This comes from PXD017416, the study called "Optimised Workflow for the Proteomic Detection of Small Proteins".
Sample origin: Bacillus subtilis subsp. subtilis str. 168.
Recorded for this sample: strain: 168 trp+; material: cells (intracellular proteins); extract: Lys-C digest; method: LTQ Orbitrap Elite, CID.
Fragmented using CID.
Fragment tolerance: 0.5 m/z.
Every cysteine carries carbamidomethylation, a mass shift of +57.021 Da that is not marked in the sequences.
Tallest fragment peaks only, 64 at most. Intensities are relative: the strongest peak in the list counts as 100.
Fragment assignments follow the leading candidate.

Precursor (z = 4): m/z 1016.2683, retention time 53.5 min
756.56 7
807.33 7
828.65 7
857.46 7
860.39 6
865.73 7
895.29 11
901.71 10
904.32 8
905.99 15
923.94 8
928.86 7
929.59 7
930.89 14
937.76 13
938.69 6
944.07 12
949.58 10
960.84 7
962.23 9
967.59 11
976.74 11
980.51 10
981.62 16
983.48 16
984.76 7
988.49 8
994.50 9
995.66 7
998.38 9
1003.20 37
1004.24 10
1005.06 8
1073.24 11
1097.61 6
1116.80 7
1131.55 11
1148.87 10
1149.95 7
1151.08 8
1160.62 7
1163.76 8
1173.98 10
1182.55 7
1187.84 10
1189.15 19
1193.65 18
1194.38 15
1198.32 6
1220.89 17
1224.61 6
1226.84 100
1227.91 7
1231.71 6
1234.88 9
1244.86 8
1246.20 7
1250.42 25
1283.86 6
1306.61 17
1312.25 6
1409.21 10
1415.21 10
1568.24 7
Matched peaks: no ion series assigned
Matches: unknown
Precursor neutral mass: 4061.044 Da